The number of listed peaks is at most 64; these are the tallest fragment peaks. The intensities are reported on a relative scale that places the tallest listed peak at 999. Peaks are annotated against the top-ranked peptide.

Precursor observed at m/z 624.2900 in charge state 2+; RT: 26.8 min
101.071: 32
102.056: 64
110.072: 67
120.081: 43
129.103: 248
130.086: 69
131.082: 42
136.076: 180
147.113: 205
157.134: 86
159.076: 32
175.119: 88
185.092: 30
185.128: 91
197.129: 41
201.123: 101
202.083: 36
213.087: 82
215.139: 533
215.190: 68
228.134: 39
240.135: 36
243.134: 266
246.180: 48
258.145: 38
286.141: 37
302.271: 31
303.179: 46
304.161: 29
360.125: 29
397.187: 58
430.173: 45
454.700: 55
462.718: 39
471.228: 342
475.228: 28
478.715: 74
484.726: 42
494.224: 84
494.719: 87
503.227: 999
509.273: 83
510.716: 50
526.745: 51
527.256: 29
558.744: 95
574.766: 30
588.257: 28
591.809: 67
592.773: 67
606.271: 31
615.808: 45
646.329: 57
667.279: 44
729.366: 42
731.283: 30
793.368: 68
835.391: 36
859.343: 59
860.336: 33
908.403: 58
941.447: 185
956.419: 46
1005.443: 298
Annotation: 503.227 y(8)++, 215.139 a(2), 471.228 y(8)-CH4SO++, 1005.443 y(8), 243.134 b(2), 129.103 y(1)-H2O, 147.113 y(1), 941.447 y(8)-CH4SO, 558.744 y(9)-H2O++, 494.224 y(8)-H2O++, 509.273 y(4), 213.087 int(PD), 130.086 y(1)-NH3, 793.368 y(6), 110.072 immonium H, 102.056 immonium E, 397.187 y(6)++, 646.329 y(5), 454.700 y(7)++, 120.081 immonium F, 729.366 y(6)-CH4SO, 258.145 y(2)-NH3, 101.071 immonium Q, 731.283 int(PDM[+15.9949]HSF), 185.092 int(PD-CO), 360.125 int(PDM[+15.9949])
Proposed sequence: LEPDM[+15.9949]HSFQK
Confidence: 99%
Elemental formula: C54H82N14O18S; Theoretical neutral mass: 1246.5652 Da; Precursor mass error: +0.2 ppm; Explained intensity: 67%; Bond coverage: 6 of 9; Neutral mass: 1246.565 Da

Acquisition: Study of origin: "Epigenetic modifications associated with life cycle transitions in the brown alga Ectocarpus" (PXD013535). The sample is from Ectocarpus siliculosus. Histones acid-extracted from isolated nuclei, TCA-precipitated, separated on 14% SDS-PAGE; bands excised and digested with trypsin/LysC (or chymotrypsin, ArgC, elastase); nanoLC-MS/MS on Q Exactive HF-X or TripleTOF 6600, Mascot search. The peptides result from digestion with trypsin. Instrument used: Q Exactive HF-X. Fragmentation used: HCD.